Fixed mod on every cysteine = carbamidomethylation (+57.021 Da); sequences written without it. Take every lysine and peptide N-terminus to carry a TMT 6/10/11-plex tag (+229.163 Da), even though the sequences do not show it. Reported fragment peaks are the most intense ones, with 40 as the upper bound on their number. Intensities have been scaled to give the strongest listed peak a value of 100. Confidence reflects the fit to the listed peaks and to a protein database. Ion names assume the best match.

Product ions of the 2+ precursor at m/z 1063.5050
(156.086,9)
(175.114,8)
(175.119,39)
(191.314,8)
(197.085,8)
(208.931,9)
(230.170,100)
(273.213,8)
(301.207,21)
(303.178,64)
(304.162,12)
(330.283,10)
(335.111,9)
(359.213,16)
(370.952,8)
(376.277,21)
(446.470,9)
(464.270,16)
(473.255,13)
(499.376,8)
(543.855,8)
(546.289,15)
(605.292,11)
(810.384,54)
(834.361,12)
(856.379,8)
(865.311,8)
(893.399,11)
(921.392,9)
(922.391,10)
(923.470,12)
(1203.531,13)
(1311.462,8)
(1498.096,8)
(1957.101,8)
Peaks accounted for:
175.119,y1+
230.170,tag ion
273.213,a1+
301.207,b1+
303.178,y3+
464.270,b2+
810.384,b6+
923.470,b7+
1203.531,y15+
Proposed peptide: AYSGSDLPSGTGSGGGGADGAR
How sure: 90%
Modifications: only the fixed ones
Chemical formula: C83[13C]4H137N26[15N]O35
Precursor error: +3.7 ppm
Bonds covered: 6 of 21
Protein: E3 ubiquitin-protein ligase ZNRF2 (Znrf2, Q71FD5)
Residues: 16-37
Residues whose order the peaks leave open: S3-D6, P8-D19, G20-A21

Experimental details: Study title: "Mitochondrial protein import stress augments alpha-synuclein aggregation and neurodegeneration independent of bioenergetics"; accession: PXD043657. This one is from Mus musculus. Conditions of this sample: material: spinal cord, Triton X-100 insoluble fraction; extract: 0.5% Triton X-100 insoluble fraction. For digestion, trypsin was used. Instrument for these spectra: Orbitrap Fusion Lumos.